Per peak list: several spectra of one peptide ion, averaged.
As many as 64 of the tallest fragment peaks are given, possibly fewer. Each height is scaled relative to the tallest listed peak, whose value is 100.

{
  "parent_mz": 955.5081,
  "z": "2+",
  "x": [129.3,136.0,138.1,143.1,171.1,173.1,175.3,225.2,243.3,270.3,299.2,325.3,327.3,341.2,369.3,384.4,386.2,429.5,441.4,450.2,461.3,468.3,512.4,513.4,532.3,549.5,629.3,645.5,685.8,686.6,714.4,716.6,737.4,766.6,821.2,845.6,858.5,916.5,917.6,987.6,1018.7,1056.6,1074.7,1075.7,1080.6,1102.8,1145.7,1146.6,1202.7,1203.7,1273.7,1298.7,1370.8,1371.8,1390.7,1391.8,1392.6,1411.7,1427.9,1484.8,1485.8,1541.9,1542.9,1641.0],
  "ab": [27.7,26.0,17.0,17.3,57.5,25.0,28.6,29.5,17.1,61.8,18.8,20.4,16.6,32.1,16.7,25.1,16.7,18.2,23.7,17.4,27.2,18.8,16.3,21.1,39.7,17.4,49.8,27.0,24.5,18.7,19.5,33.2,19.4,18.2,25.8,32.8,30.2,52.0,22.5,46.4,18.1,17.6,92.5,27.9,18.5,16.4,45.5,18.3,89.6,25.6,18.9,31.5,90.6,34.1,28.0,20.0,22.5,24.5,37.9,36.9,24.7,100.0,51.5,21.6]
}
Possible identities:
1) VAVVGGGPAGASAAEALASAGAR (0.99)
PTMs: none
Share of listed intensity explained: 62%
Bond coverage: 18 of 22
Interpreted peaks: 175.3 = y1, 461.3 = y5, 532.3 = y6, 645.5 = y7, 716.6 = y8, 845.6 = y9, 916.5 = y10, 987.6 = y11, 1074.7 = y12, 1145.7 = y13, 1202.7 = y14, 1273.7 = y15, 1370.8 = y16, 1427.9 = y17, 714.4 = y17 2+, 1484.8 = y18, 1541.9 = y19, 1641.0 = y20, 821.2 = y20 2+, 171.1 = b2, 270.3 = b3, 369.3 = b4, 1056.6 = y12-H2O, 512.4 = a7, 917.6 = y10 iso1, 1075.7 = y12 iso1, 1146.6 = y13 iso1, 1203.7 = y14 iso1, 1371.8 = y16 iso1, 1485.8 = y18 iso1, 1542.9 = y19 iso1

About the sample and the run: The sample analysed here came from Zea mays. Fragmentation | HCD. Low-resolution MS/MS; allow 0.5 m/z on fragment masses.